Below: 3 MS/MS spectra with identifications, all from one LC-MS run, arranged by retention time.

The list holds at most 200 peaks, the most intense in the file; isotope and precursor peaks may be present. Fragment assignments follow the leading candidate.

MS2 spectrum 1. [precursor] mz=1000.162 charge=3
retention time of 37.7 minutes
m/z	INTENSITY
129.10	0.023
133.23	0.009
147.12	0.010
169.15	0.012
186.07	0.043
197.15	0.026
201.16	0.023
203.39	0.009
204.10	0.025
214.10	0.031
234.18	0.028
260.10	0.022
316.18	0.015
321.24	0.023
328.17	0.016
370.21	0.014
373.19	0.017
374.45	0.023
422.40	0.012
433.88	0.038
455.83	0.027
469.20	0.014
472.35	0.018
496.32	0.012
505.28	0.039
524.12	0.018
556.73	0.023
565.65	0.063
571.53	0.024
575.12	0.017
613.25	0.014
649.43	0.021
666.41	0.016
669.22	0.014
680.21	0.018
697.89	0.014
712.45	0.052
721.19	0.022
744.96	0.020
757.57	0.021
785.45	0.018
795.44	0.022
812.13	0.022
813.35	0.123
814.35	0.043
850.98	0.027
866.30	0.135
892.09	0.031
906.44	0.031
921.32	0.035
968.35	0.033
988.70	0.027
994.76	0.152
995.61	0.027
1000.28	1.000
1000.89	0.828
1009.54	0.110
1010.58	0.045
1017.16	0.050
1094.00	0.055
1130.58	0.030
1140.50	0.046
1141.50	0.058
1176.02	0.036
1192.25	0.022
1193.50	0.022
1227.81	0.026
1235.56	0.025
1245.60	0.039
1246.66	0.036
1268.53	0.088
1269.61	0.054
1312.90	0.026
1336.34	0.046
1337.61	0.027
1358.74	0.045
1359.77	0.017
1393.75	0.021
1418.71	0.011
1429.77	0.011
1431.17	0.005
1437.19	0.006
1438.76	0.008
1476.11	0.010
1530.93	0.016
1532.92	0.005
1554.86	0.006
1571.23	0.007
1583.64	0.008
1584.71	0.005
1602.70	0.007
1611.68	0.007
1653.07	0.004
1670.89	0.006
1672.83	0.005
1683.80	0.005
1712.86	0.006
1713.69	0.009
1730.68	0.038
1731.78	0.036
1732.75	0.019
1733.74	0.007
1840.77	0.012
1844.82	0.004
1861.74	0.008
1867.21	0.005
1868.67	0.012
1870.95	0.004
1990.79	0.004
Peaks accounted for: y1 (147.12) | y2 (234.18) | y3 (321.24) | y4 (422.40) | y6 (649.43) | y8 (906.44) | y10 (1130.58) | y10^2+ (565.65) | y11 (1245.60) | y12 (1358.74) | y13 (1429.77) | y14 (1530.93) | y16 (1730.68) | y16^2+ (866.30) | y20^2+ (1094.00) | b7 (712.45) | b8 (813.35) | b9^2+ (455.83) | b10 (1009.54) | b11 (1140.50) | b12 (1268.53) | b18 (1868.67) | b22^2+ (1176.02) | y16-H2O (1712.86) | y16-NH3 (1713.69) | b8-H2O (795.44) | b16-H2O^2+ (812.13) | a6 (613.25) | a13 (1337.61) | b8 iso1 (814.35) | b10 iso1 (1010.58) | y11 iso1 (1246.66) | b12 iso1 (1269.61) | y12 iso1 (1359.77) | y16 iso1 (1731.78)
Sequence: AANRDLATPVMQPCTALDSHKELNTSSK
Est. probability: 90%
From protein: Gamma-taxilin (TXLNG, Q9NUQ3)

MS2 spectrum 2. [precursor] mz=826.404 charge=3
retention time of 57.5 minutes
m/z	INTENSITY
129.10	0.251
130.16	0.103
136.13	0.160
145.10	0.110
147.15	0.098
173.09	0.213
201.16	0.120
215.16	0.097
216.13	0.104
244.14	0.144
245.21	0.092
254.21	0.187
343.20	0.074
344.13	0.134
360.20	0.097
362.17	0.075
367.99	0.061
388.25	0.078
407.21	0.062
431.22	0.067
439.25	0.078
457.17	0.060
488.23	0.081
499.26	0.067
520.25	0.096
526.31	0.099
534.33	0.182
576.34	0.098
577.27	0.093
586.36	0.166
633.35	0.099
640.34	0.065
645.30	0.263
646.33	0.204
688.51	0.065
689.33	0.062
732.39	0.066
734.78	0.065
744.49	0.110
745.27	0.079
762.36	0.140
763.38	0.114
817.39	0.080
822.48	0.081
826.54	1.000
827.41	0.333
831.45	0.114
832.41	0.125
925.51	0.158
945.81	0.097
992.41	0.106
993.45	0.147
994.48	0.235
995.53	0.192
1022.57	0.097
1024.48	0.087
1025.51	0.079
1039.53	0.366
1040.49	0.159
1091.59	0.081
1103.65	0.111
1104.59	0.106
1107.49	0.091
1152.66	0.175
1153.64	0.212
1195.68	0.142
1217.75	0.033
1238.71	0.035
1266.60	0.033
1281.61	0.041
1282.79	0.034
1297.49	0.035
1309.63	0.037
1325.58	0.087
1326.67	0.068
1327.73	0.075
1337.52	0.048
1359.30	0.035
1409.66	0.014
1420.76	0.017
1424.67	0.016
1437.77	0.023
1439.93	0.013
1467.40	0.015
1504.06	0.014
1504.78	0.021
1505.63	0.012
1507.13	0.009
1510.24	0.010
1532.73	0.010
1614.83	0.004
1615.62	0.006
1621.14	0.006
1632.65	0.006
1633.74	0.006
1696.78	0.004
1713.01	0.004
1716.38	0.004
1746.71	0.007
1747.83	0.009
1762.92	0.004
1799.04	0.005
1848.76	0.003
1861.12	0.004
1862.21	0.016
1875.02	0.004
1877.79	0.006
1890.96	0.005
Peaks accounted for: y1 (147.15) | y3 (362.17) | y5 (534.33) | y6 (633.35) | y7 (762.36) | y8 (925.51) | y9 (1039.53) | y9^2+ (520.25) | y10 (1152.66) | y16 (1875.02) | y19^2+ (1103.65) | b2 (173.09) | b4^2+ (201.16) | b12 (1325.58) | y1-H2O (129.10) | y9-NH3 (1022.57) | b3-H2O (254.21) | b13-H2O (1420.76) | a2 (145.10) | a3 (244.14) | imm. Y (136.13) | y9 iso1 (1040.49) | b12 iso1 (1326.67)
Sequence: ATVECVKDQFGFINYEVGDSKK
Est. probability: 90%
From protein: Cold shock domain-containing protein E1 (CSDE1, O75534)

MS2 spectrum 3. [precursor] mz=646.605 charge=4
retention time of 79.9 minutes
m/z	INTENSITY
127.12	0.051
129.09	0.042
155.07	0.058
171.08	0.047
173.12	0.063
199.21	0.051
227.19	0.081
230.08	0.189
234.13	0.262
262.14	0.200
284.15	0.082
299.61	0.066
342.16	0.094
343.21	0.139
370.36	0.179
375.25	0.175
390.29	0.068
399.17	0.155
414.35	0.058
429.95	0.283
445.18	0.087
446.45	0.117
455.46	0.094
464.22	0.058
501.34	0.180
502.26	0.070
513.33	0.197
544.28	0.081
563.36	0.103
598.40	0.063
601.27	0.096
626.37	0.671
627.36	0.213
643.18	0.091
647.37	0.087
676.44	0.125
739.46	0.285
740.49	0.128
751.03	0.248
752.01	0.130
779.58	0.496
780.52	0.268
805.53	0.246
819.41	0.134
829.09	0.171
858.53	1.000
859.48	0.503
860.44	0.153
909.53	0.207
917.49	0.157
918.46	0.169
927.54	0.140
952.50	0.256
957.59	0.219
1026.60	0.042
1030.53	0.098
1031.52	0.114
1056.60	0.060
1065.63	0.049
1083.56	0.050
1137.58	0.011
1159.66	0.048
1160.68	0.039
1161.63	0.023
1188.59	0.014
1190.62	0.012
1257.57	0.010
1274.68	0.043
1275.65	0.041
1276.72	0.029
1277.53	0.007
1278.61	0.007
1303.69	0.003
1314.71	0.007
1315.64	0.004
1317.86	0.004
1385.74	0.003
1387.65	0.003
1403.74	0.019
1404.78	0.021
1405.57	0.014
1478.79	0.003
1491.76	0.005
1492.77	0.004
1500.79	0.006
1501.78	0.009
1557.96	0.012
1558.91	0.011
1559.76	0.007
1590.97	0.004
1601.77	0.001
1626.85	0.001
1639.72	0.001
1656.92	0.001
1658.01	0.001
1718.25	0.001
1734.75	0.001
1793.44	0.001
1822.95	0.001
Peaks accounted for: y4 (501.34) | y7 (858.53) | y7^2+ (429.95) | y8 (957.59) | y9 (1056.60) | y10 (1159.66) | y11 (1274.68) | y12 (1403.74) | y13 (1500.79) | y13^2+ (751.03) | y14^2+ (779.58) | y15 (1656.92) | y15^2+ (829.09) | b4 (414.35) | b5 (513.33) | b6 (626.37) | b7 (739.46) | b7^2+ (370.36) | b9 (927.54) | b9^2+ (464.22) | b10 (1026.60) | b16 (1626.85) | b18 (1822.95) | y1-H2O (129.09) | y2-NH3 (227.19) | b9-H2O (909.53) | b11-H2O (1065.63) | a6 (598.40) | y4 iso1 (502.26) | b6 iso1 (627.36) | b7 iso1 (740.49) | y7 iso1 (859.48) | y10 iso1 (1160.68) | y11 iso1 (1275.65) | y12 iso1 (1404.78) | y15 iso1 (1658.01)
Sequence: GRAEVLISTVGPEDCVVPFLTRPK
Est. probability: 90%
From protein: Methionine--tRNA ligase, cytoplasmic (MARS1, P56192)

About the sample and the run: In terms of species, the sample is from Homo sapiens. The study asks whether the two splice isoforms of CDC42, the ubiquitous (CDC42u) and the brain isoform (CDC42b), bind different partners. GFP-tagged constitutively active forms of each isoform, and a GFP-only control, were expressed in HEK cells and pulled down with GFP-Trap beads. Co-precipitated proteins were identified by LC-MS/MS with 4 replicates per condition. GFP-Trap pull-down from transfected HEK cell lysates, on-bead trypsin/LysC digestion, C18 StageTip desalting; nanoLC C18 50 cm, 100 min gradient, Orbitrap Fusion with HCD and ion-trap MS/MS; Sequest HT/Proteome Discoverer search results (.msf). Sample conditions: strain: HEK; material: cell lysate; extract: GFP-Trap immunoprecipitation, on-bead trypsin/LysC digest; time: 2 days after transfection. For digestion, trypsin was used. Acquisition: HCD on Orbitrap Fusion. MS2 resolution: low (0.5 m/z tolerance).